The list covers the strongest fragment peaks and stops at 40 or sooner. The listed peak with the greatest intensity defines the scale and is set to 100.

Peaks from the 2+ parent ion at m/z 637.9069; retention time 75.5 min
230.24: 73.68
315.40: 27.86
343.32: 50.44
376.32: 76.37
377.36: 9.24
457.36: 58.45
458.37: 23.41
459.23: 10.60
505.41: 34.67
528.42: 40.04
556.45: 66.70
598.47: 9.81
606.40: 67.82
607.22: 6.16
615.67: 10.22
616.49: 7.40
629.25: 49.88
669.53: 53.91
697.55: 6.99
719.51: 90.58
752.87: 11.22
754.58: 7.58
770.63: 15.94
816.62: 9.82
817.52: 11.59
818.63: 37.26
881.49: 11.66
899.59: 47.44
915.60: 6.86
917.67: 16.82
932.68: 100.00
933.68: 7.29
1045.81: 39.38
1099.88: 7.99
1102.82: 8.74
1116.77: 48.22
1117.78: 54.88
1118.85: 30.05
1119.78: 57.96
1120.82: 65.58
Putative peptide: [TMT6plex]-LNVLTEK[TMT6plex] (high)
Intensity explained: 64%
Bonds covered: 6 of 6
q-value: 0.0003
Precursor neutral mass: 1273.799 Da
Annotation:
y6	932.68
y4	719.51
y1	376.32
y3	606.40
b3	556.45
b2	457.36
b4	669.53
b1	343.32
parent-H2O++	629.25
b6	899.59
a3	528.42
y5	818.63
y2	505.41
a1	315.40
b2 iso1	458.37
b5	770.63
b6-H2O	881.49
y1 iso1	377.36
y6 iso1	933.68
y6-NH3	915.60
y3 iso1	607.22

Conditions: The analysed material came from Mus musculus. Sample conditions: strain: Diversity Outbred; material: heart; mixed in run: 10 mice of ages 6, 12 and 18 months, both sexes. The proteins were cleaved with trypsin. MS/MS on Orbitrap Fusion, fragmentation by CID. MS2 resolution: low (0.5 m/z tolerance).